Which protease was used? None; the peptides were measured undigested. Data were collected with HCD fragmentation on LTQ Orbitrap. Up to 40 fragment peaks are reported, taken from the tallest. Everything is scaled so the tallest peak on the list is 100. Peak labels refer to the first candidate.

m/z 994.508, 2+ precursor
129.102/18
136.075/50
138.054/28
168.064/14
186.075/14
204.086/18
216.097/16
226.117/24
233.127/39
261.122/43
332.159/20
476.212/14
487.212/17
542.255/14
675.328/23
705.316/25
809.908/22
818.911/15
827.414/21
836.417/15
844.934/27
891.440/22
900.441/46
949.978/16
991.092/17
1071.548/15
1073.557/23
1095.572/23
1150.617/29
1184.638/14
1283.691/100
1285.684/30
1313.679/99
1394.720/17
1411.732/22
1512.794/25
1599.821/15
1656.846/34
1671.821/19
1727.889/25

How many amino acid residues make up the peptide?
Length: 19 residues.

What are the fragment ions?
675.328 [y7], 1073.557 [y10 +RIE], 1283.691 [y12 +PI], 1512.794 [y14 +TQ], 1599.821 [y15 +S], 1656.846 [y16 +G], 1727.889 [y17 +A], 261.122 [b2 +YP], 332.159 [b3 +A], 476.212 [b5 +GS], 705.316 [b7 +TQ], 1071.548 [b10 +PIR], 1184.638 [b11 +I], 1313.679 [b12 +E], 1671.821 [b16], 836.417 [b16++], 900.441 [b17++ +Q], 949.978 [b18++ +V], 1394.720 [y13-NH3], 827.414 [b16-H2O++], 891.440 [b17-H2O++], 233.127 [a2], 1285.684 [a12], 216.097 [internal SQ], 226.117 [internal QP], 487.212 [internal PSSSQ], 542.255 [internal PAGSTQ], 136.075 [Y immonium]

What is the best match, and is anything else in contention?
- YPAGSTQPIRIEPSSSQVA - very high

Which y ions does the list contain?
y7, y10, y12, y14, y15, y16 and y17.

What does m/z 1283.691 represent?
m/z 1283.691 is y12: the last 12 residues (PIRIEPSSSQVA), charge 1+.